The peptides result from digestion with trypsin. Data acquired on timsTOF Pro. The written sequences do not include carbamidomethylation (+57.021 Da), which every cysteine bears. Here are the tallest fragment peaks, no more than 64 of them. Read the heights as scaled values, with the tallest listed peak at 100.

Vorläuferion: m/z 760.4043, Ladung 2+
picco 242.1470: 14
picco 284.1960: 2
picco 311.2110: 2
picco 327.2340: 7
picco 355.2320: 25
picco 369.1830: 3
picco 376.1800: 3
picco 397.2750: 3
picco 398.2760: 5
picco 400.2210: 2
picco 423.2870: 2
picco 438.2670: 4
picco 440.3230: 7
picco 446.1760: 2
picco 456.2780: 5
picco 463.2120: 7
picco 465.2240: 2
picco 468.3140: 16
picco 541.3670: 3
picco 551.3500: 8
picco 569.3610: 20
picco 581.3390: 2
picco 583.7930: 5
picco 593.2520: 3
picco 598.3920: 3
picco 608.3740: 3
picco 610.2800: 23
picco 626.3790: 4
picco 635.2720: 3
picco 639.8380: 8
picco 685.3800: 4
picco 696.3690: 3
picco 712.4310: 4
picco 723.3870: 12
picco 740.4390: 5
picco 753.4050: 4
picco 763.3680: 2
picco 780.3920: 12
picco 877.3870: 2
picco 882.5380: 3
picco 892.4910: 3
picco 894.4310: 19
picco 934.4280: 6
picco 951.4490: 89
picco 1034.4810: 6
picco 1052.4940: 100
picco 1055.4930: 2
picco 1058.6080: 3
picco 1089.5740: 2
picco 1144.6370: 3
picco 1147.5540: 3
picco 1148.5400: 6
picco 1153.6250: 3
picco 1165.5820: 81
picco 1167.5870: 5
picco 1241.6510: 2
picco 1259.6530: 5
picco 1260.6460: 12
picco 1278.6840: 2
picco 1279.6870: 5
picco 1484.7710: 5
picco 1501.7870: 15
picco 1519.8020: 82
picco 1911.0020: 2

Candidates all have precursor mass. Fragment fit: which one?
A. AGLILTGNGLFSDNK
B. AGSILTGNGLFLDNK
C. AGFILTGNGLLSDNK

Option: A; peptide: AGLILTGNGLFSDNK. A count of matched b and y ions gives 19 for A, 4 for B and 5 for C.

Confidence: confident
Annotated peaks:
y3: 376.1800
y4: 463.2120
y5: 610.2800
y7: 780.3920
y8: 894.4310
y9: 951.4490
y10: 1052.4940
y11: 1165.5820
y12: 1278.6840
y12++: 639.8380
y13++: 696.3690
b3: 242.1470
b4: 355.2320
b5: 468.3140
b6: 569.3610
b7: 626.3790
b8: 740.4390
b12: 1144.6370
b13: 1259.6530
y5-NH3: 593.2520
y7-NH3: 763.3680
y8-NH3: 877.3870
y9-NH3: 934.4280
y10-H2O: 1034.4810
y11-H2O: 1147.5540
y11-NH3: 1148.5400
y12-H2O: 1260.6460
b6-H2O: 551.3500
b7-H2O: 608.3740
b8-NH3: 723.3870
b13-H2O: 1241.6510
a5: 440.3230
a6: 541.3670
a7: 598.3920
a8: 712.4310
parent: 1519.8020
int(GLI): 284.1960